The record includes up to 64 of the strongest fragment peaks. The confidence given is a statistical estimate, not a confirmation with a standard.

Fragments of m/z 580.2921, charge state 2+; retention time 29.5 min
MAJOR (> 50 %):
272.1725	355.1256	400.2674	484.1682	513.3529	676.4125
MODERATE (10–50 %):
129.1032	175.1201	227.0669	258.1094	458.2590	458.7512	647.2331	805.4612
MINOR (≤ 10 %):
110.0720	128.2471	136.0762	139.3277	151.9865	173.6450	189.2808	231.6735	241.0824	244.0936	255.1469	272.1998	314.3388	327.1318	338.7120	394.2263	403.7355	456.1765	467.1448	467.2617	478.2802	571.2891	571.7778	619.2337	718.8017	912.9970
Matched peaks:
175.12,y1
272.17,y2
400.27,y3
513.35,y4
676.41,y5
338.71,y5++
805.46,y6
467.26,y7++
227.07,b2
355.13,b3
484.17,b4
647.23,b5
255.15,y2-NH3
394.23,y6-H2O++
458.26,y7-H2O++
458.75,y7-NH3++
467.14,b4-NH3
327.13,a3
456.18,a4
619.23,a5
571.29,parent-H2O++
571.78,parent-NH3++
244.09,int DQ
258.11,int QE
136.08,imm. Y
Hits:
1) [Gln->pyro-Glu]-QDQEYIKPR, 99%
Modified residues: cyclisation to pyroglutamate on the N-terminus; Formula: C51H78N14O17; Calculated monoisotopic mass: 1158.5669 Da; Precursor mass error: +2.3 ppm; Backbone bonds with an ion: 7 of 8; From protein: UBX domain-containing protein 2B (UBXN2B, Q14CS0); Species: Homo sapiens; Residues whose order the peaks leave open: Q1-D2

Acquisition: The origin of the sample is Homo sapiens. The fragmentation method was HCD.